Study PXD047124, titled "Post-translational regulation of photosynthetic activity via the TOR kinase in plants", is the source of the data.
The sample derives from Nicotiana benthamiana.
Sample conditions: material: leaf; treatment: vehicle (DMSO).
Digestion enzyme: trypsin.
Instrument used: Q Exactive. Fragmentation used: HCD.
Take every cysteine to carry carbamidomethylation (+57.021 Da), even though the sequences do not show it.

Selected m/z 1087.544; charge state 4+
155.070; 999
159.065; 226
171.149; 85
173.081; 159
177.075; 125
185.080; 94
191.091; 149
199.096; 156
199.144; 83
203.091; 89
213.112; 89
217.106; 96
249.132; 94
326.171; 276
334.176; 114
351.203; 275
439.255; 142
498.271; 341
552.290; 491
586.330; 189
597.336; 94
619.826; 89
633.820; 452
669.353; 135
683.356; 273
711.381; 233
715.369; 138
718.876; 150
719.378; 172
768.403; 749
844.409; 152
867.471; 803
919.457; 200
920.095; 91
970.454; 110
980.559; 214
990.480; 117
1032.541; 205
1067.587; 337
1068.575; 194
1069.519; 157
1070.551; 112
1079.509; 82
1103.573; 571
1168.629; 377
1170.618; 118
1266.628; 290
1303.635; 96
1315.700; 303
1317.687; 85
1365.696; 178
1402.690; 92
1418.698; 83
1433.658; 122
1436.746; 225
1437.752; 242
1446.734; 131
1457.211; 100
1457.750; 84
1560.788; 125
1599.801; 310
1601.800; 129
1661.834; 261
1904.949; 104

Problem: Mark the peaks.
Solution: 171.149 -> a2, 199.144 -> b2, 326.171 -> int. PLD, 334.176 -> y3-NH3, 351.203 -> y3, 439.255 -> int. PLDL, 498.271 -> y4, 552.290 -> b10++, 597.336 -> y5, 633.820 -> b11++, 683.356 -> b12++, 711.381 -> y6, 715.369 -> y13-NH3++, 718.876 -> b13++, 719.378 -> b13++ iso1, 768.403 -> y7, 867.471 -> y8, 919.457 -> b8, 980.559 -> y9, 1032.541 -> b9, 1067.587 -> y10, 1103.573 -> b10, 1168.629 -> y11, 1266.628 -> b11, 1315.700 -> y12, 1365.696 -> b12, 1436.746 -> b13, 1437.752 -> b13 iso1, 1446.734 -> y13, 1560.788 -> y14, 1599.801 -> b14, 1661.834 -> y15, 1904.949 -> y18

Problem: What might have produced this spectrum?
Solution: VVGEKDQYIAYVAYPLDLFEEGSVTNMFTSIVGNVFGFK 99%

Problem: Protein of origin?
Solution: Ribulose bisphosphate carboxylase large chain (rbcL, Q3C1J4, Nicotiana sylvestris), residues 90 to 128 (not unique: other genes encoding it, 1).

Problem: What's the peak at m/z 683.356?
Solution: m/z 683.356 represents b12++, namely the first 12 residues (VVGEKDQYIAYV), charge 2+.

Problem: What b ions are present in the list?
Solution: b2, b8, b9, b10, b11, b12, b13 and b14.